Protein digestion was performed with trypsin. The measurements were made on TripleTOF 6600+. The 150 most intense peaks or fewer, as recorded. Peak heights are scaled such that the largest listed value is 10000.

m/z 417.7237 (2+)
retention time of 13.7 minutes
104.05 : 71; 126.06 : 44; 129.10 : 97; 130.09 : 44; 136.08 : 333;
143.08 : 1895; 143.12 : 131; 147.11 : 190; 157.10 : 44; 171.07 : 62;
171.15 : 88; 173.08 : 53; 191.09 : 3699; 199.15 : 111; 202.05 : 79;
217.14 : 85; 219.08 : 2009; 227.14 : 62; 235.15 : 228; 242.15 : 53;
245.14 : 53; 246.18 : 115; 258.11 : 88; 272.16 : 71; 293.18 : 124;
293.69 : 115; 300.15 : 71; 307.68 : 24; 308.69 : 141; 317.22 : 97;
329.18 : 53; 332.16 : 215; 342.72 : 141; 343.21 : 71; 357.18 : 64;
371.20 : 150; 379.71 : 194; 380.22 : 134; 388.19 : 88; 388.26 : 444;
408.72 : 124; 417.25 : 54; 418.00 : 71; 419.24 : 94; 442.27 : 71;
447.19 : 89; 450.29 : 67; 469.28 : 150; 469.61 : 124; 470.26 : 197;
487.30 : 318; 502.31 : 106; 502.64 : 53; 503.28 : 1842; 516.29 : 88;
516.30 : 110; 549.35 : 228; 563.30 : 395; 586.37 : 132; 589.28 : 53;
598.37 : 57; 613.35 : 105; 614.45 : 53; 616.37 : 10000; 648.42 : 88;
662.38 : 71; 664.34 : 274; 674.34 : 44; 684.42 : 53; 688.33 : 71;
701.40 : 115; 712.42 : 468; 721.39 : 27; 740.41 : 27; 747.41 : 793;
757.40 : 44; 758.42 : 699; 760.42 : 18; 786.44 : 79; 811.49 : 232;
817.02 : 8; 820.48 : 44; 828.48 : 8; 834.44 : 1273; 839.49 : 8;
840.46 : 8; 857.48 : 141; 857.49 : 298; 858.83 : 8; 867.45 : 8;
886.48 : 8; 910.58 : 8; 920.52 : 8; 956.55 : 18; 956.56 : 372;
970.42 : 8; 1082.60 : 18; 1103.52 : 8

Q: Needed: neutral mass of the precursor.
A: It is 833.433 Da, since (m/z − 1.00728) × 2 gives that value.

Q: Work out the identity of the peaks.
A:
imm. M 104.05
y1-H2O 129.10
y1-NH3 130.09
int AA 143.08
y1 147.11
a2 191.09
b2 219.08
int AAV 242.15
y2 246.18
int DAA 258.11
int LDA 300.15
y6++ 308.69
y3 317.22
b3 332.16
int DAAV 357.18
int LDAA 371.20
y4 388.26
prec-H2O++ 408.72
b4 447.19
y5 503.28
b6 589.28
y6 616.37
b7 688.33
y7 747.41
prec 834.44

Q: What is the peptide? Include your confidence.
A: SMLDAAVK, probability 99%

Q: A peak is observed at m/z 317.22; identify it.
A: The peak at m/z 317.22 belongs to y3, i.e. the last 3 residues (AVK), charge 1+.

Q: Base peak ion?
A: For m/z 616.37, the assignment is y6: the last 6 residues (LDAAVK), charge 1+.

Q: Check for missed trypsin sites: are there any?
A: No.

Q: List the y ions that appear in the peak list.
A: y1, y2, y3, y4, y5, y6 and y7.